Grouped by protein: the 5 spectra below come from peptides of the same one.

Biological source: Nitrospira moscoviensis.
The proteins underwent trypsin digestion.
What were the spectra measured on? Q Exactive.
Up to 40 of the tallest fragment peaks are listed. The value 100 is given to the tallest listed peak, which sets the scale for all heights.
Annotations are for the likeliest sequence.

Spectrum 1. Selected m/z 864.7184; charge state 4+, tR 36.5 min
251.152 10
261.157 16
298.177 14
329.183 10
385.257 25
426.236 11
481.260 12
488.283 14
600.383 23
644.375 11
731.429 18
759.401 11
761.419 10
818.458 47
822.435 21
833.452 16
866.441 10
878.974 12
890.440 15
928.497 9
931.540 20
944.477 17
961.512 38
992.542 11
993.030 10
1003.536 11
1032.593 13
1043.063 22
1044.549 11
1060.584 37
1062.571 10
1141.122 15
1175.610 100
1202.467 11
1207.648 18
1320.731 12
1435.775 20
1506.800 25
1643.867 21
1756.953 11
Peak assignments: 385.26 (y3), 600.38 (y5), 731.43 (y6), 818.46 (y7), 931.54 (y8), 1207.65 (y10), 1320.73 (y11), 1435.78 (y12), 1506.80 (y13), 1643.87 (y14), 822.44 (y14++), 1756.95 (y15), 878.97 (y15++), 992.54 (y18++), 1043.06 (y19++), 1141.12 (y21++), 833.45 (b7), 961.51 (b8), 481.26 (b8++), 1060.58 (b9), 1175.61 (b10), 944.48 (b8-NH3), 1032.59 (a9), 251.15 (internal LH), 298.18 (internal PVT), 329.18 (internal VTGA), 426.24 (internal PVTGA)
Suggested sequence: TALLRDYQVDPVTGAVLHADLFEISMSKPIR
ID confidence: almost certain
Alternative assignments: n/a

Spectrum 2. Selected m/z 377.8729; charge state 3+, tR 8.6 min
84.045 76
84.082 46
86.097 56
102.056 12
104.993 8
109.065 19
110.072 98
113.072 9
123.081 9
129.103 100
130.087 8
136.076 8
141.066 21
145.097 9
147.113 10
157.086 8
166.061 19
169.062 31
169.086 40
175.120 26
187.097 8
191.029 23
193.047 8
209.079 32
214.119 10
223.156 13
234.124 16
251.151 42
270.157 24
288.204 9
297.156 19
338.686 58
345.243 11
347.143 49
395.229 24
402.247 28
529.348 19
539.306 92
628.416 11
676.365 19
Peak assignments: 175.12 (y1), 288.20 (y2), 402.25 (y3), 539.31 (y4), 270.16 (y4++), 676.37 (y5), 338.69 (y5++), 395.23 (y6++), 297.16 (b6++), 169.06 (b2-H2O), 102.06 (a1), 214.12 (internal GGV), 223.16 (internal LH-CO), 251.15 (internal LH), 84.05 (imm E-H2O), 86.10 (imm L/I), 110.07 (imm H)
Suggested sequence: EGGVLHHNLR
ID confidence: almost certain
Alternative assignments: n/a

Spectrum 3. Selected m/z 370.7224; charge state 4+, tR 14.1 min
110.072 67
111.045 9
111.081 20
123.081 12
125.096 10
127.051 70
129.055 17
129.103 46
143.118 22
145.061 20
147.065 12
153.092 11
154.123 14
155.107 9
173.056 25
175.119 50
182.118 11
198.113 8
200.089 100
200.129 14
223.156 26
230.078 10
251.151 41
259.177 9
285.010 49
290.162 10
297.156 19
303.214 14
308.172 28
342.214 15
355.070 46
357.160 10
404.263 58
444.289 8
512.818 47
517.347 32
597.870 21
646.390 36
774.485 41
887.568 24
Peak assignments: 175.12 (y1), 303.21 (y2), 404.26 (y3), 517.35 (y4), 259.18 (y4++), 646.39 (y5), 774.49 (y6), 887.57 (y7), 444.29 (y7++), 512.82 (y8++), 342.21 (y8+++), 597.87 (y10++), 297.16 (b6++), 143.12 (a2), 145.06 (internal GD-CO), 173.06 (internal GD), 223.16 (internal IH-CO), 230.08 (internal GDG), 251.15 (internal IH), 308.17 (internal GIH), 110.07 (imm H)
Suggested sequence: IGDGIHLKEITKR
ID confidence: almost certain
Alternative assignments: n/a

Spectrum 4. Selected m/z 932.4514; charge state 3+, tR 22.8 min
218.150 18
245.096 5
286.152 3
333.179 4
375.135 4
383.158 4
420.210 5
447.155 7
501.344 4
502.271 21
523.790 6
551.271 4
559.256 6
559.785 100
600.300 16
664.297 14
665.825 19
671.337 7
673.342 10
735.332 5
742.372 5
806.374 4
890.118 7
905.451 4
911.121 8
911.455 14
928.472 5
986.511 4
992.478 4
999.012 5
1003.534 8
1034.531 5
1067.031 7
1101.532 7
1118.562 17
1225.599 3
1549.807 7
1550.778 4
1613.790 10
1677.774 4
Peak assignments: 218.15 (y2), 333.18 (y3), 420.21 (y4), 664.30 (y6), 735.33 (y7), 806.37 (y8), 905.45 (y9), 992.48 (y10), 1677.77 (y16), 286.15 (b2), 1003.53 (b8), 502.27 (b8++), 1118.56 (b9), 559.79 (b9++), 665.83 (b11++), 600.30 (y6-CH4SO), 671.34 (y7-CH4SO), 742.37 (y8-CH4SO), 928.47 (y10-CH4SO), 1613.79 (y16-CH4SO), 986.51 (b8-NH3), 1101.53 (b9-NH3), 551.27 (b9-NH3++), 911.12 (p-CH4SO+++), 245.10 (internal PM(+15.99)), 447.16 (internal PM(+15.99)SD), 911.46 (p-CH4SO+++ 13C)
Suggested sequence: REGIRYLDDPDQM(+15.99)VVSVAAPM(+15.99)SDAK
ID confidence: almost certain
Alternative assignments: n/a

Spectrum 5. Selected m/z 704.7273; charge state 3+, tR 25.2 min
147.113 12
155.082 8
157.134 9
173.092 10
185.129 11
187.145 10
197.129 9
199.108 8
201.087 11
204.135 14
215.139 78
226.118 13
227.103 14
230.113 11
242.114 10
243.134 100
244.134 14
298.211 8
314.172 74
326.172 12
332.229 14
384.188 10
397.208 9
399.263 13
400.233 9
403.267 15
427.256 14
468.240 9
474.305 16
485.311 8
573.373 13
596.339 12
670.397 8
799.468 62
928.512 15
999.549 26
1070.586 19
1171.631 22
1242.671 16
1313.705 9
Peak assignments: 147.11 (y1), 204.14 (y2), 332.23 (y3), 403.27 (y4), 474.31 (y5), 573.37 (y6), 928.51 (y9), 999.55 (y10), 1070.59 (y11), 1171.63 (y12), 1242.67 (y13), 243.13 (b2), 314.17 (b3), 427.26 (b4), 1313.71 (b14), 215.14 (a2), 399.26 (a4), 155.08 (internal AT-H2O), 157.13 (internal AL-CO), 173.09 (internal AT), 185.13 (internal AL), 199.11 (internal EP-CO), 201.09 (internal EA), 227.10 (internal EP), 230.11 (internal SAA), 298.21 (internal ALL), 326.17 (internal PEV), 397.21 (internal PEVA), 596.34 (internal PEVAAK)
Suggested sequence: LEALLTSAAATAAEPEVAAKGK
ID confidence: almost certain
Alternative assignments: n/a

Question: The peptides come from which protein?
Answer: Large ribosomal subunit protein bL25 (rplY, A0A0K2G7Z5).

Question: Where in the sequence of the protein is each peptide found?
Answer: TALLRDYQVDPVTGAVLHADLFEISMSKPIR (75-105), EGGVLHHNLR (122-131), IGDGIHLKEITKR (155-167), REGIRYLDDPDQMVVSVAAPMSDAK (167-191), LEALLTSAAATAAEPEVAAKGK (192-213).

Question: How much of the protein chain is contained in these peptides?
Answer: The peptides include 100 of the 260 residues of the protein (38%).